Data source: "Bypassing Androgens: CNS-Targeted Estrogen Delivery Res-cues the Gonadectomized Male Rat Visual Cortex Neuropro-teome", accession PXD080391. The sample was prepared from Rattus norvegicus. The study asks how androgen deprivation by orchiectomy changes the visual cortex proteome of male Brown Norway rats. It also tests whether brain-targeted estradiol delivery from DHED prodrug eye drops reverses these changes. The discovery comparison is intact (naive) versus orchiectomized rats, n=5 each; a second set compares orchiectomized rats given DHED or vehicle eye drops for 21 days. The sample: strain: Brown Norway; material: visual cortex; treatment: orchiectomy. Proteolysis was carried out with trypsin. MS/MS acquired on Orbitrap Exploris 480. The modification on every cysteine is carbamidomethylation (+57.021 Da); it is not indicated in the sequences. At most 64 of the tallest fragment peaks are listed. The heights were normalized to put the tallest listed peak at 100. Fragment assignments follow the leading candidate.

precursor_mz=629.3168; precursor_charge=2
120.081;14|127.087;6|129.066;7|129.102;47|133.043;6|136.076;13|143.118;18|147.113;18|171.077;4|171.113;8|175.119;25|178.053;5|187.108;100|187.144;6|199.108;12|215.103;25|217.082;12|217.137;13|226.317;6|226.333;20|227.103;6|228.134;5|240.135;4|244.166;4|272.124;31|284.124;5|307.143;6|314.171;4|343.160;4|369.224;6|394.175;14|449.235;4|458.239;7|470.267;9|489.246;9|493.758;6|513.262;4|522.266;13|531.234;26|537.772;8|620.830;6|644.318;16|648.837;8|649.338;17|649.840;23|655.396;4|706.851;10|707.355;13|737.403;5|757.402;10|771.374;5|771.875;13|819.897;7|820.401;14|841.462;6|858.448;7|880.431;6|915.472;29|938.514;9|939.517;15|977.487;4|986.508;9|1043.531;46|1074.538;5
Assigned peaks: 129.07 int GA, 129.10 y_1-H2O, 133.04 C(cam) immonium, 147.11 y_1, 187.11 a_2, 215.10 b_2, 228.13 int VGA, 272.12 b_3, 307.14 y_2, 343.16 b_4, 394.18 y_3, 449.24 y_8-H2O(2+), 458.24 y_8(2+), 493.76 y_9(2+), 513.26 y_10-H2O(2+), 522.27 y_10(2+), 531.23 y_4, 644.32 y_5, 757.40 y_6, 858.45 y_7, 915.47 y_8, 986.51 y_9, 1043.53 y_10
Suggested sequence: DVGAGTLLHSCK
Match probability: 99%
Bonds covered: 10 of 11 | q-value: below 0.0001 | Neutral mass: 1256.619 Da